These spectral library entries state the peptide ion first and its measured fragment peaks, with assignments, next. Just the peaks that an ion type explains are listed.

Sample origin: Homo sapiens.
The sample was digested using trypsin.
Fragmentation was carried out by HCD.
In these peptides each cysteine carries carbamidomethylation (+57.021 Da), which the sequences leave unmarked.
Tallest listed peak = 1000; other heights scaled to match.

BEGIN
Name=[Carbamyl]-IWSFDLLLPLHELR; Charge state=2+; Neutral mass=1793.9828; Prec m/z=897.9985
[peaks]
- 120.081 | 41 "F immonium"
- 129.102 | 161 "a1"
- 157.097 | 125 "b1"
- 159.091 | 808 "W immonium"
- 175.119 | 69 "y1"
- 207.112 | 33 "internal SF-CO"
- 227.175 | 39 "internal LL"
- 229.117 | 29 "internal DL"
- 235.107 | 28 "internal SF"
- 256.108 | 61 "internal WS-H2O"
- 267.108 | 36 "internal HE"
- 274.118 | 95 "internal WS"
- 288.203 | 106 "y2"
- 343.176 | 248 "b2"
- 348.203 | 26 "internal PLH"
- 350.134 | 119 "internal SFD"
- 376.185 | 51 "internal FDL"
- 380.191 | 29 "internal LHE"
- 412.197 | 179 "b3-H2O"
- 417.245 | 72 "y3"
- 430.207 | 148 "b3"
- 463.217 | 41 "internal SFDL"
- 477.244 | 55 "internal PLHE"
- 536.213 | 343 "internal WSFD"
- 537.276 | 39 "y4-NH3"
- 554.304 | 108 "y4"
- 559.264 | 77 "b4-H2O"
- 590.329 | 60 "internal PLHEL"
- 667.383 | 33 "y5"
- 692.299 | 54 "b5"
- 747.413 | 101 "y6-NH3"
- 764.440 | 1000 "y6"
- 805.388 | 30 "b6"
- 860.496 | 31 "y7-NH3"
- 877.524 | 519 "y7"
- 973.582 | 27 "y8-NH3"
- 990.608 | 394 "y8"
- 1103.692 | 296 "y9"
- 1201.691 | 27 "y10-NH3"
- 1218.718 | 341 "y10"
- 1365.788 | 224 "y11"
- 1434.817 | 32 "y12-H2O"
- 1452.818 | 330 "y12"
- 1638.907 | 65 "y13"
END
Chance of being right: 99%

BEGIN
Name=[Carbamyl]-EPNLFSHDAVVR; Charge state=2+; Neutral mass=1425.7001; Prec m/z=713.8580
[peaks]
- 120.081 | 246 "F immonium"
- 173.056 | 86 "b1"
- 175.119 | 280 "y1"
- 184.108 | 98 "internal PN-CO"
- 212.103 | 749 "internal PN"
- 274.187 | 161 "y2"
- 325.187 | 422 "internal PNL"
- 348.693 | 64 "y6²⁺"
- 367.125 | 114 "b3-NH3"
- 373.257 | 60 "y3"
- 384.151 | 85 "b3"
- 392.209 | 75 "y7²⁺"
- 444.293 | 409 "y4"
- 465.744 | 119 "y8²⁺"
- 522.286 | 124 "y9²⁺"
- 559.320 | 296 "y5"
- 579.307 | 149 "y10²⁺"
- 619.323 | 117 "y11-NH3²⁺"
- 627.834 | 431 "y11²⁺"
- 696.381 | 317 "y6"
- 783.412 | 1000 "y7"
- 930.480 | 949 "y8"
- 1043.564 | 319 "y9"
- 1157.607 | 217 "y10"
END
Chance of being right: 99%

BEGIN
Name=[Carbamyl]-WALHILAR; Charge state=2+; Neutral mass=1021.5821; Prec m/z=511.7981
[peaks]
- 159.092 | 442 "W immonium"
- 175.119 | 251 "y1"
- 199.181 | 35 "internal IL-CO"
- 202.098 | 154 "a1"
- 223.155 | 193 "internal LH-CO"
- 227.176 | 32 "internal IL"
- 229.129 | 71 "y2-NH3"
- 230.092 | 358 "b1"
- 246.156 | 108 "y2"
- 251.150 | 255 "internal LH"
- 301.130 | 348 "b2"
- 305.195 | 591 "y5²⁺"
- 322.187 | 122 "internal ALH"
- 342.214 | 44 "y3-NH3"
- 359.240 | 442 "y3"
- 361.737 | 177 "y6²⁺"
- 364.235 | 120 "internal LHI"
- 397.256 | 144 "y7²⁺"
- 435.272 | 97 "internal ALHI"
- 472.324 | 852 "y4"
- 503.285 | 38 "prec-NH3²⁺"
- 551.273 | 40 "b4"
- 592.357 | 68 "y5-NH3"
- 609.383 | 1000 "y5"
- 664.350 | 33 "b5"
- 722.467 | 491 "y6"
- 793.505 | 497 "y7"
END
Chance of being right: 99%

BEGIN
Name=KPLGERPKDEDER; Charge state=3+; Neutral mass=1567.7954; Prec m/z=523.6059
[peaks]
- 175.119 | 158 "y1"
- 183.149 | 92 "internal PL-CO"
- 208.145 | 27 "b2-H2O"
- 209.129 | 21 "b2-NH3"
- 211.145 | 30 "internal PL"
- 226.155 | 31 "b2"
- 286.151 | 15 "y2-H2O"
- 287.136 | 26 "y2-NH3"
- 304.162 | 764 "y2"
- 321.229 | 31 "b3-H2O"
- 339.239 | 20 "b3"
- 343.173 | 16 "internal GER"
- 419.188 | 23 "y3"
- 480.908 | 95 "y12³⁺"
- 517.602 | 36 "prec-H2O³⁺"
- 517.934 | 58 "prec-NH3³⁺"
- 548.232 | 101 "y4"
- 553.311 | 42 "internal PLGER"
- 607.277 | 45 "y10-NH3²⁺"
- 615.789 | 236 "y10²⁺"
- 624.320 | 14 "b11-H2O²⁺"
- 624.819 | 19 "b11-NH3²⁺"
- 633.328 | 30 "b11²⁺"
- 663.257 | 16 "y5"
- 663.326 | 18 "y11-H2O²⁺"
- 663.820 | 54 "y11-NH3²⁺"
- 672.331 | 329 "y11²⁺"
- 711.854 | 36 "y12-H2O²⁺"
- 712.347 | 119 "y12-NH3²⁺"
- 720.858 | 1000 "y12²⁺"
- 778.458 | 16 "b7"
- 888.407 | 77 "y7"
END
Chance of being right: 99%

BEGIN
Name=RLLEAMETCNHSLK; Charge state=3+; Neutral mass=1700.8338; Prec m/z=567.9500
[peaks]
- 110.072 | 164 "H immonium"
- 129.102 | 142 "y1-H2O"
- 130.086 | 152 "y1-NH3"
- 133.043 | 156 "C(cam) immonium"
- 147.113 | 189 "y1"
- 215.139 | 97 "internal LE-CO"
- 225.123 | 47 "internal LE-H2O"
- 243.133 | 73 "internal LE"
- 260.197 | 56 "y2"
- 338.182 | 76 "internal HSL"
- 347.229 | 115 "y3"
- 383.276 | 129 "b3"
- 484.290 | 83 "y4"
- 512.320 | 500 "b4"
- 555.362 | 156 "a5"
- 583.356 | 1000 "b5"
- 598.331 | 119 "y5"
- 686.403 | 169 "a6"
- 713.310 | 57 "b12-NH3²⁺"
- 714.398 | 499 "b6"
- 741.341 | 48 "y6-NH3"
- 758.355 | 226 "y6"
- 815.448 | 75 "a7"
- 841.395 | 48 "y7-H2O"
- 842.383 | 73 "y7-NH3"
- 843.440 | 279 "b7"
- 859.409 | 346 "y7"
- 944.493 | 49 "b8"
- 970.441 | 142 "y8-H2O"
- 988.451 | 204 "y8"
- 1218.552 | 58 "b10"
END
Chance of being right: 99%